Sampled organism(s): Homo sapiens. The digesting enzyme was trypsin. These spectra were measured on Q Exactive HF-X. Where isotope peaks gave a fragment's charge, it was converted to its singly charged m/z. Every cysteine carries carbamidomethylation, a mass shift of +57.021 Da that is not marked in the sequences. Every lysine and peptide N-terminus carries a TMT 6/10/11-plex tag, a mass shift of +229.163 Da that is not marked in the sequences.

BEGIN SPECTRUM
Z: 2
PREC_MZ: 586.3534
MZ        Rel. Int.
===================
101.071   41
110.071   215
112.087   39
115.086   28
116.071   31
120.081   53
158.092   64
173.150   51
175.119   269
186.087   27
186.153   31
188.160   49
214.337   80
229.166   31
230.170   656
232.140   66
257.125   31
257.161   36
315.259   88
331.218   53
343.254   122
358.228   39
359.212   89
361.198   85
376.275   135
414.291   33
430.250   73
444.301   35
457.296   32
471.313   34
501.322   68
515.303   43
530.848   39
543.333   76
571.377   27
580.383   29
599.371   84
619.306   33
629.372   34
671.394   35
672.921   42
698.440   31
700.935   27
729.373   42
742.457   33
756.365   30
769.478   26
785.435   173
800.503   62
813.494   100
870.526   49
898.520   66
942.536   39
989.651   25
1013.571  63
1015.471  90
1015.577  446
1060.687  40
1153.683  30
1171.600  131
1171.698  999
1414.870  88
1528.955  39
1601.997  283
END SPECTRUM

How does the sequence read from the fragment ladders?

Precursor (2+) at m/z 586.3534: neutral mass 1170.692 Da.

Start at 19.018 (water plus a proton) and follow the y series from the C-terminus:
y1 175.119: +156.101 = R
y(n) 629.372: +454.253 = a stretch of undetermined residues
y(n) 742.457: +113.085 = L/I
y(n) 813.494: +71.037 = A
Subtract the last y ion from the whole peptide (MH+): 358.21 = E with the terminal +229.16

From a start of one proton (1.007), the b ions read from the N-terminal end:
b1 359.212: +358.205 = E with the terminal +229.16
b2 430.250: +71.038 = A
b3 543.333: +113.083 = L/I
b4 671.394: +128.061 = Q
b(n) 785.435: +114.041 = a gap consistent with N, or G + G
b(n) 898.520: +113.085 = L/I
Delta (MH+ - H2O - last b): 255.17 = a mass that would fit R + V

From b 898.520, y 175.119 and the neutral mass: 99.07 = V

Putting the steps together: EALQ(114.041 Da)LVR. This is not a full sequence. Leu and Ile weigh the same, so both are written L.

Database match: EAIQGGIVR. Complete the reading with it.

GG accounts for the 114.041 gap (calc. 114.043).
Calculated mass 1170.692 Da; observed 1170.692 Da.

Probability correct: 0.99
Peaks accounted for:
1171.698: prec
230.170: tag ion
175.119: y1
785.435: b6
813.494: y8
359.212: b1
543.333: b3
430.250: b2
898.520: b7
158.092: y1-17
331.218: a1
870.526: a7
101.071: Q immonium
112.087: R-17 immonium
257.161: y2-17
671.394: b4
629.372: y6
742.457: y7